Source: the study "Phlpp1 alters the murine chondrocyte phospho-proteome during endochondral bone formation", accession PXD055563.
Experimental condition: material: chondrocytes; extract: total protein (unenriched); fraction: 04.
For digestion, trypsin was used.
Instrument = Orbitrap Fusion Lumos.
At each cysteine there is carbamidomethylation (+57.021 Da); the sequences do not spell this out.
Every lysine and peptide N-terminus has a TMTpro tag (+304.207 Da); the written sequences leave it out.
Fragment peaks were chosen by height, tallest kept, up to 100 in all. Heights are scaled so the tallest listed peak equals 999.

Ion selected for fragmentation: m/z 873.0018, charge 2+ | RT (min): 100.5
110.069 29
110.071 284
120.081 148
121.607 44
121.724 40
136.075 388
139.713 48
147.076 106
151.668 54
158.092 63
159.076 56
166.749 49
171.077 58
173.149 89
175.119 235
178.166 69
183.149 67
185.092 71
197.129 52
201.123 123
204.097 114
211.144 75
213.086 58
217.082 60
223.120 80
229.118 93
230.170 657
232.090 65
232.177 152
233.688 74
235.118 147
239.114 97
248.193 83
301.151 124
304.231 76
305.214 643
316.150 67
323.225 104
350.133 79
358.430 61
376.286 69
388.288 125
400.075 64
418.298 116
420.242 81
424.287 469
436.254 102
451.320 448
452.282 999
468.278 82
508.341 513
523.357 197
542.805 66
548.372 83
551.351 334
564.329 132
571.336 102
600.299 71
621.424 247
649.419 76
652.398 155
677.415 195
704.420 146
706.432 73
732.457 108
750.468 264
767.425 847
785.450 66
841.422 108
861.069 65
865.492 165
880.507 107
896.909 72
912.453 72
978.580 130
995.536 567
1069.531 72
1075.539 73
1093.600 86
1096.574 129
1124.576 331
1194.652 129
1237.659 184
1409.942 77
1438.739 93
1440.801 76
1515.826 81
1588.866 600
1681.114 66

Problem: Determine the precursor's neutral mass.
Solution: Result 1743.989 Da; calc: (m/z − 1.00728) × 2.

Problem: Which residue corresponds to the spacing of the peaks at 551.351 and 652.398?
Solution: Gap of 101.047 observed, consistent with residue mass 101.048 for threonine (T).

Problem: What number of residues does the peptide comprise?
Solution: Residue count: 10.

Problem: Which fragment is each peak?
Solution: y_1 +K 451.320, y_2 +G 508.341, y_3 +L 621.424, y_4 +E 750.468, y_5 +D 865.492, y_6 +I 978.580, y_7 +D 1093.600, y_8 +T 1194.652, b_1 +F 452.282, b_2 +V 551.351, b_3 +T 652.398, b_4 +D 767.425, b_5 +I 880.507, b_6 +D 995.536, b_7 +E 1124.576, b_8 +L 1237.659, y_4-H2O 732.457, a_1 424.287, a_2 523.357, internal-VT 201.123, internal-TD 217.082, internal-DI 229.118, internal-VTD 316.150, Imm-F 120.081, whole tag 305.214

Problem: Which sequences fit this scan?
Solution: FVTDIDELGK
Reliability: near certain

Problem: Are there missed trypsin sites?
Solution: No.

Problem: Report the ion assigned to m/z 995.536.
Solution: The ion b_6 accounts for m/z 995.536: the first 6 residues (FVTDID), charge 1+.